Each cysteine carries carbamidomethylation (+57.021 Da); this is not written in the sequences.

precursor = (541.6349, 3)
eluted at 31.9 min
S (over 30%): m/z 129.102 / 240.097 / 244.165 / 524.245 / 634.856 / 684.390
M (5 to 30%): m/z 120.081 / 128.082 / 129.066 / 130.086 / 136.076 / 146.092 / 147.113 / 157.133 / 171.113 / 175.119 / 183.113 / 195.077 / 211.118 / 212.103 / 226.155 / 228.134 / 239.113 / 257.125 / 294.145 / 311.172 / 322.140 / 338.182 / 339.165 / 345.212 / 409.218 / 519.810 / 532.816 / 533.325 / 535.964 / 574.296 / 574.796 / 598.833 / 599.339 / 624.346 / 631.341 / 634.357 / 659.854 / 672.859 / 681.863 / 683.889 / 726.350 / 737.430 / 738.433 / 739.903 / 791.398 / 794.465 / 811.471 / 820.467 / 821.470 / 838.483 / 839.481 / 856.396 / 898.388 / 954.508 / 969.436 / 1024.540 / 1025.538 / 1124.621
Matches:
  QQVADPLRQEITPK, 0.90
Modified residues: none
Molecular formula: C70H119N21O23
Calculated mass: 1621.8788 Da
Error: +2.5 ppm
Share of listed intensity explained: 54%
Bonds covered: 6 of 13
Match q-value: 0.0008
Explained peaks: {"y1-H2O": 129.102, "y1-NH3": 130.086, "y1": 147.113, "VA internal": 171.113, "y2-H2O": 226.155, "QV internal": 228.134, "b2-H2O": 239.113, "b2-NH3": 240.097, "y2": 244.165, "b2": 257.125, "b3-H2O": 338.182, "b3-NH3": 339.165, "y3": 345.212, "b4-H2O": 409.218, "b5-H2O": 524.245, "y9-NH3²⁺": 532.816, "prec-NH3³⁺": 535.964, "b10-H2O²⁺": 574.296, "b10-NH3²⁺": 574.796, "y10²⁺": 598.833, "PLRQE internal": 624.346, "b11-NH3²⁺": 631.341, "y11²⁺": 634.357, "b12-NH3²⁺": 681.863, "y12²⁺": 683.889, "PLRQEI internal": 737.430}

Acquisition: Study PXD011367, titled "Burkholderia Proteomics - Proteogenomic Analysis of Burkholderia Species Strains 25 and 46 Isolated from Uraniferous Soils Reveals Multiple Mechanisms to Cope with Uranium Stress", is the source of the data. Sample: Burkholderia sp. H5.7(2011). Sample conditions: strain: SRS-46; genome: SAMN08567954; material: cells; treatment: uranyl nitrate; dose: 1000 µM uranium; time: 1 day; medium: 4 M medium with 0.04% yeast extract. Protein cleavage by trypsin. Acquisition was done on Q Exactive.